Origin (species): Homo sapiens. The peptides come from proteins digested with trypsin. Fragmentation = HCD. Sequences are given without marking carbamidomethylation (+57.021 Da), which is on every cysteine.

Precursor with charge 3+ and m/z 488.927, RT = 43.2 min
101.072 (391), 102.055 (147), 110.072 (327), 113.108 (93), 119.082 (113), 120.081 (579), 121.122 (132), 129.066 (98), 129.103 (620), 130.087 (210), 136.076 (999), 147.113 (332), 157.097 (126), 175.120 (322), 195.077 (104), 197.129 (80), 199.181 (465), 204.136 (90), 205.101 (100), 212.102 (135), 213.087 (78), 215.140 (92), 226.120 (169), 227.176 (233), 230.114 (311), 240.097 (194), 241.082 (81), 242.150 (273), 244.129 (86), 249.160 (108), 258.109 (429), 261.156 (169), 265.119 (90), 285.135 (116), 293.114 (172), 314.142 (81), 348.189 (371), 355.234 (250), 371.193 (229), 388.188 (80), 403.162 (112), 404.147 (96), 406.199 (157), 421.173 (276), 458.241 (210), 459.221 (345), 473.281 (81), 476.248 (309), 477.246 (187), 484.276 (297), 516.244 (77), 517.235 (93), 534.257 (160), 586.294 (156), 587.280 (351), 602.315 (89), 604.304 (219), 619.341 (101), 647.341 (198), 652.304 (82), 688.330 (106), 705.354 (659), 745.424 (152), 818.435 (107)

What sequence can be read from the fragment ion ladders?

Neutral precursor mass: 1463.759 Da, from m/z 488.927 at charge 3+.

Reading from the C-terminal end, the y series starts at water plus a proton (19.018):
y1 147.113: +128.095 = K
y2 261.156: +114.043 = N
y3 348.189: +87.033 = S
y4 476.248: +128.059 = Q
y5 604.304: +128.056 = Q
y6 705.354: +101.050 = T
y7 818.435: +113.081 = L/I
What is left from the last y ion to MH+: 646.33 = an open gap

b series, reading in from the N-terminus, initial value a proton (1.007):
b2 227.176: +226.169 = a gap consistent with L/I + L/I
b3 355.234: +128.058 = Q
b4 484.276: +129.042 = E
b5 647.341: +163.065 = Y

So far the sequence reads <226.169>QEYLTQQSNK, with masses in place of the unread parts. Leu and Ile weigh the same, so both are written L.

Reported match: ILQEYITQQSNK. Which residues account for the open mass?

Gap 226.169 -> IL (226.168)
Its calculated mass is 1463.762 Da, and the precursor gives 1463.759.

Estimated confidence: 99%
Peak annotations:
101.072 Q immonium
102.055 E immonium
129.103 y1-H2O
130.087 y1-NH3
136.076 Y immonium
147.113 y1
197.129 internal IT-H2O
199.181 a2
215.140 internal IT
227.176 b2
230.114 y4-NH3++
240.097 internal QE-H2O
242.150 internal LQ
244.129 y2-NH3
258.109 internal QE
261.156 y2
265.119 internal EY-CO
293.114 internal EY
348.189 y3
355.234 b3
371.193 internal LQE
388.188 internal EYI-H2O
403.162 internal QEY-H2O
406.199 internal EYI
421.173 internal QEY
458.241 y4-H2O
459.221 y4-NH3
476.248 y4
484.276 b4
534.257 internal LQEY
586.294 y5-H2O
587.280 y5-NH3
604.304 y5
647.341 b5
688.330 y6-NH3
705.354 y6
818.435 y7